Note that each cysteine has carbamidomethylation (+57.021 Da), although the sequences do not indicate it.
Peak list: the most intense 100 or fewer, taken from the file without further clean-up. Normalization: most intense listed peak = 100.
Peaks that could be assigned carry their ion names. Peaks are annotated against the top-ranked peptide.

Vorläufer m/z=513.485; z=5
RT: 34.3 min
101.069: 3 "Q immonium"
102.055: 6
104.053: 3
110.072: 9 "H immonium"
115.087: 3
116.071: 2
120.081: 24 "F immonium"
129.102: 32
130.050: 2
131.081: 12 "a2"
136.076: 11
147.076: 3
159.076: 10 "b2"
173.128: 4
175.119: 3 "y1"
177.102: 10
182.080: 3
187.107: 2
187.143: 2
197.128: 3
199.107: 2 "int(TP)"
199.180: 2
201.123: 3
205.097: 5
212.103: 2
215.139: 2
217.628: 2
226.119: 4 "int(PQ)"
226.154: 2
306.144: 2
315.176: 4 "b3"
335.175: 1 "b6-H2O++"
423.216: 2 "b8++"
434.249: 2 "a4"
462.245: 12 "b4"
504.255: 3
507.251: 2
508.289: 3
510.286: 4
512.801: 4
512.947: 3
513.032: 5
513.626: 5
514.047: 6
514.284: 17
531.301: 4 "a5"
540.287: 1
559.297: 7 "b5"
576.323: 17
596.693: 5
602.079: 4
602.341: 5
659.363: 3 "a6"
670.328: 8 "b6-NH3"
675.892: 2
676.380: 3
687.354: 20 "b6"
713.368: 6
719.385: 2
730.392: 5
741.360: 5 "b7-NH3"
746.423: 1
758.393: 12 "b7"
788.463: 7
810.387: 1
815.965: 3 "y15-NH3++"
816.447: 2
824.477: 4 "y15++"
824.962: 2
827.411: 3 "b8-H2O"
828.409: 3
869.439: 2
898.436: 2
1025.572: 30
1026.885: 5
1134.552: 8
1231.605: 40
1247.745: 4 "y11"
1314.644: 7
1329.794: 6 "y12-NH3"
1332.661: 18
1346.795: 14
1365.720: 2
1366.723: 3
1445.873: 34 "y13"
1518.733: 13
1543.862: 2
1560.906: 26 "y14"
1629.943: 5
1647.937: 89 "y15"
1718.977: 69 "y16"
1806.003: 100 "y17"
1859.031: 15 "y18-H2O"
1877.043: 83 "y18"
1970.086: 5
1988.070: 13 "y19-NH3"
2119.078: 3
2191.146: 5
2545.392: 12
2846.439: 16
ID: SARFPQASASDVVVVHGRRTPIGR - very high, 99%
Modifications: none
Matched intensity: 59%
From protein: 3-ketoacyl-CoA thiolase A, peroxisomal (Acaa1a, Q921H8)
Protein positions: 27-50
Measured neutral mass: 2562.389 Da

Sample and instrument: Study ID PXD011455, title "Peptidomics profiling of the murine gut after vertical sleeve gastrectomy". Derived from Mus musculus. Experimental condition: extract: 80% acetonitrile supernatant, HLB solid phase extraction, reduced and alkylated peptides. Prep note: protease digestion skipped. Acquisition instrument: Q Exactive.